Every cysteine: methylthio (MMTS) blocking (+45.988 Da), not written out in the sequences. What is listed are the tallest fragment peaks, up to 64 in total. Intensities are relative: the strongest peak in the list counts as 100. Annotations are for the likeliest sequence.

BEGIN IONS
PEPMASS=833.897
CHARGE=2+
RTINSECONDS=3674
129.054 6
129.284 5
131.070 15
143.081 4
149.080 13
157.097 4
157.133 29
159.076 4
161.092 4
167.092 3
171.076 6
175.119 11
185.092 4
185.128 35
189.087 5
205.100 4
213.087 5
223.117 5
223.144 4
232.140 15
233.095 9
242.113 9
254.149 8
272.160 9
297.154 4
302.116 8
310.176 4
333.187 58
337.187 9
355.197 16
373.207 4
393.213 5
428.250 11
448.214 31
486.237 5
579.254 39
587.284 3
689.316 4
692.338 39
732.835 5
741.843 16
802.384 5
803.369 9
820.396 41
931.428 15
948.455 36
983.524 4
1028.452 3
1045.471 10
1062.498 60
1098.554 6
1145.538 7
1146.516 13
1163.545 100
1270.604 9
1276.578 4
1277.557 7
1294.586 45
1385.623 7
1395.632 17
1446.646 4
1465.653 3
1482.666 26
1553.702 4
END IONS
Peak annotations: y1 = 175.119, y2 = 232.140, y3 = 333.187, y4 = 448.214, y5 = 579.254, y6 = 692.338, y7 = 820.396, y8 = 948.455, y9 = 1062.498, y10 = 1163.545, y11 = 1294.586, y12 = 1395.632, y13 = 1482.666, y13++ = 741.843, y14 = 1553.702, b2 = 185.128, b3 = 272.160, b4 = 373.207, y7-H2O = 802.384, y7-NH3 = 803.369, y8-NH3 = 931.428, y9-NH3 = 1045.471, y10-H2O = 1145.538, y10-NH3 = 1146.516, y11-H2O = 1276.578, y11-NH3 = 1277.557, y12-H2O++ = 689.316, y13-H2O++ = 732.835, b3-H2O = 254.149, b4-H2O = 355.197, b5-H2O = 486.237, b6-H2O = 587.284, a2 = 157.133, internal-AS = 159.076, internal-ST-CO = 161.092, internal-ST-H2O = 171.076, internal-ST = 189.087, internal-TM-CO = 205.100, internal-TM = 233.095
Peptide: LASTMTNQQLMDTGR
Certainty: 99%
Modified residues: none | Chemical formula: C66H115N21O25S2 | Monoisotopic mass: 1665.7814 Da | Matched intensity: 83% | Bond coverage: 14 of 14 | Observed mass: 1665.779 Da

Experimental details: In terms of species, the sample is from Marchantia polymorpha. Digestion was done with trypsin. Precursors were fragmented using HCD; instrument: Orbitrap Exploris 480.